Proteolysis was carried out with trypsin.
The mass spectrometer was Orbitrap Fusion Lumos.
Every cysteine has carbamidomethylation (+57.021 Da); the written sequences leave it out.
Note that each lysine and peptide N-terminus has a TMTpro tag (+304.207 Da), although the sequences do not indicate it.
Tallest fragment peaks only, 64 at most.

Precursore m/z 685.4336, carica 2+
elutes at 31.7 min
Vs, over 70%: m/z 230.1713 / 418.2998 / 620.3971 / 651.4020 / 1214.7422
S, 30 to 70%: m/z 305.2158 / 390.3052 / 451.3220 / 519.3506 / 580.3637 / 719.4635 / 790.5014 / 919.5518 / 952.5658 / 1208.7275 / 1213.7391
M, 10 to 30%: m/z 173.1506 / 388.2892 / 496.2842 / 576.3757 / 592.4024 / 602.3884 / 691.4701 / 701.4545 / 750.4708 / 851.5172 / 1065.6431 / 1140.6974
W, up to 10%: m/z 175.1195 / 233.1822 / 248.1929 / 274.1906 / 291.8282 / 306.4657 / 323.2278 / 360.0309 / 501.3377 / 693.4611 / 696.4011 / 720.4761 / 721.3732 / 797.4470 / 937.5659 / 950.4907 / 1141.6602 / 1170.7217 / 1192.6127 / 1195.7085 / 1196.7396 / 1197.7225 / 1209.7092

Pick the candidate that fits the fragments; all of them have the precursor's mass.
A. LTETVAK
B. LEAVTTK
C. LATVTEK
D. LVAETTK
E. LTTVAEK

E, i.e. LTTVAEK. Series b and y, matched ions: 6 for A, 4 for B, 6 for C, 4 for D and 12 for E.

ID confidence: 0.99
Peak annotations: 418.2998 -> b1 | 651.4020 -> y3 | 620.3971 -> b3 | 305.2158 -> intact tag | 719.4635 -> b4 | 790.5014 -> b5 | 451.3220 -> y1 | 519.3506 -> b2 | 580.3637 -> y2 | 390.3052 -> a1 | 919.5518 -> b6 | 952.5658 -> y6 | 750.4708 -> y4 | 691.4701 -> a4 | 602.3884 -> b3-18 | 851.5172 -> y5 | 701.4545 -> b4-18 | 592.4024 -> a3 | 501.3377 -> b2-18